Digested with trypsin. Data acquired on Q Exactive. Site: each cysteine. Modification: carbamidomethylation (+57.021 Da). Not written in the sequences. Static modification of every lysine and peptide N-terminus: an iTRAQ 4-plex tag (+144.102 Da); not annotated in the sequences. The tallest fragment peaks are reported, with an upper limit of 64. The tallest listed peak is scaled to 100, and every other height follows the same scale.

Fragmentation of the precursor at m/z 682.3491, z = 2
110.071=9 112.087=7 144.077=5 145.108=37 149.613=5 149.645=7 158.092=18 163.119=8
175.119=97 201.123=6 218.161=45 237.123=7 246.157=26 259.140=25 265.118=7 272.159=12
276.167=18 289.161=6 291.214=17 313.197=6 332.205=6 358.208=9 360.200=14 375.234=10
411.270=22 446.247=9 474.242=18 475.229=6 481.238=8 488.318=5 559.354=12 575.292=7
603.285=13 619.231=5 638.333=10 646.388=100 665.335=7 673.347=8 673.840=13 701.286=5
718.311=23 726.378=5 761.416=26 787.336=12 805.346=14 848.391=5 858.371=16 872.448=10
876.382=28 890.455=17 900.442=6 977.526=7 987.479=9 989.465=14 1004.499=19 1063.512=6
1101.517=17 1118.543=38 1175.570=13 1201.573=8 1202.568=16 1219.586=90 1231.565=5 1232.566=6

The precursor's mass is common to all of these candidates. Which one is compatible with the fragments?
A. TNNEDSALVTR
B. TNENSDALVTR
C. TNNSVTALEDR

A: TNNEDSALVTR. Matched b and y ions by option: 18 for A, 14 for B and 7 for C.

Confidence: very high, 99%
What each peak is:
112.087: immonium R-NH3
145.108: cleaved tag
158.092: y1-NH3
175.119: y1
201.123: int(VT)
218.161: a1
246.157: b1
259.140: y2-NH3
272.159: int(SAL)
276.167: y2
332.205: a2
358.208: y3-NH3
360.200: b2
375.234: y3
446.247: a3
474.242: b3
488.318: y4
559.354: y5
575.292: a4
603.285: b4
646.388: y6
673.347: parent-H2O 2+
673.840: parent-NH3 2+
701.286: b5-NH3
718.311: b5
761.416: y7
787.336: b6-H2O
805.346: b6
848.391: a7
858.371: b7-H2O
872.448: y8-H2O
876.382: b7
890.455: y8
987.479: y9-NH3
989.465: b8
1004.499: y9
1101.517: y10-NH3
1118.543: y10